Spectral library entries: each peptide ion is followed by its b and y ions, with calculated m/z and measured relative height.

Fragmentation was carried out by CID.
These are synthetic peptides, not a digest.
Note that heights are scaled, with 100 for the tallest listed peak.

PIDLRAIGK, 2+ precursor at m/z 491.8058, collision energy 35
(147.113,2) <y1>
(204.134,15) <y2>
(211.144,13) <b2>
(317.218,3) <y3>
(326.171,29) <b3>
(329.224,8) <y6++>
(333.700,3) <b6++>
(386.737,10) <y7++>
(388.255,4) <y4>
(390.242,4) <b7++>
(418.753,1) <b8++>
(439.255,2) <b4>
(443.279,15) <y8++>
(544.357,8) <y5>
(595.356,6) <b5>
(657.441,42) <y6>
(666.393,7) <b6>
(772.468,100) <y7>
(779.477,38) <b7>
(836.499,17) <b8>
(885.552,15) <y8>

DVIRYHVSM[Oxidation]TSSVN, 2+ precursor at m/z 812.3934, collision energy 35
(406.193,3) <y4>
(484.288,11) <b4>
(485.759,3) <b8++>
(507.241,5) <y5>
(559.277,6) <b9++>
(609.800,15) <b10++>
(647.351,20) <b5>
(648.804,5) <y11++>
(653.316,24) <b11++>
(654.276,5) <y6>
(696.832,30) <b12++>
(705.346,18) <y12++>
(741.308,24) <y7>
(746.367,58) <b13++>
(754.880,11) <y13++>
(784.410,41) <b6>
(840.377,5) <y8>
(883.478,100) <b7>
(970.510,11) <b8>
(977.436,6) <y9>
(1117.546,14) <b9>
(1140.499,6) <y10>
(1218.594,5) <b10>
(1296.600,2) <y11>
(1305.626,3) <b11>

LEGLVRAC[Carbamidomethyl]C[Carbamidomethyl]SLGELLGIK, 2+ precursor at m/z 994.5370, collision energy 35
(300.155,4) <b3>
(317.218,13) <y3>
(413.239,4) <b4>
(430.302,14) <y4>
(465.287,1) <y9++>
(512.308,2) <b5>
(530.257,1) <b9++>
(543.386,17) <y5>
(545.302,2) <y10++>
(573.773,2) <b10++>
(625.318,2) <y11++>
(630.315,3) <b11++>
(658.826,5) <b12++>
(660.836,3) <y12++>
(668.409,13) <b6>
(672.429,4) <y6>
(723.347,22) <b13++>
(729.451,16) <y7>
(738.887,2) <y13++>
(739.446,10) <b7>
(779.889,17) <b14++>
(788.421,2) <y14++>
(836.431,5) <b15++>
(842.535,8) <y8>
(844.963,4) <y15++>
(864.942,25) <b16++>
(873.474,100) <y16++>
(899.477,11) <b8>
(921.484,3) <b17++>
(929.567,9) <y9>
(937.995,3) <y17++>
(1059.507,7) <b9>
(1089.597,6) <y10>
(1146.539,12) <b10>
(1249.628,4) <y11>
(1259.624,23) <b11>
(1316.645,11) <b12>
(1320.665,10) <y12>
(1445.688,33) <b13>
(1476.766,3) <y13>
(1558.772,18) <b14>
(1575.835,2) <y14>
(1671.856,27) <b15>
(1728.877,14) <b16>
(1841.961,8) <b17>

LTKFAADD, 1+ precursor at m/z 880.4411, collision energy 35
(320.109,1) <y3>
(343.234,5) <b3>
(490.302,29) <b4>
(538.214,15) <y5>
(561.340,34) <b5>
(632.377,67) <b6>
(666.309,45) <y6>
(747.404,100) <b7>
(767.357,5) <y7>

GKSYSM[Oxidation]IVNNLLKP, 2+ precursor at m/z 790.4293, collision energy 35
(244.166,3) <y2>
(357.250,2) <y3>
(436.219,1) <b4>
(441.723,2) <b8++>
(470.334,2) <y4>
(523.251,2) <b5>
(555.766,3) <b10++>
(584.377,2) <y5>
(612.308,7) <b11++>
(654.355,5) <y11++>
(668.850,15) <b12++>
(670.286,6) <b6>
(697.871,5) <y12++>
(698.420,6) <y6>
(732.898,100) <b13++>
(761.919,14) <y13++>
(783.371,5) <b7>
(797.488,1) <y7>
(882.439,11) <b8>
(910.572,3) <y8>
(996.482,3) <b9>
(1057.607,1) <y9>
(1110.525,4) <b10>
(1144.639,3) <y10>
(1223.609,16) <b11>
(1307.703,2) <y11>
(1336.693,71) <b12>
(1394.735,4) <y12>
(1464.788,3) <b13>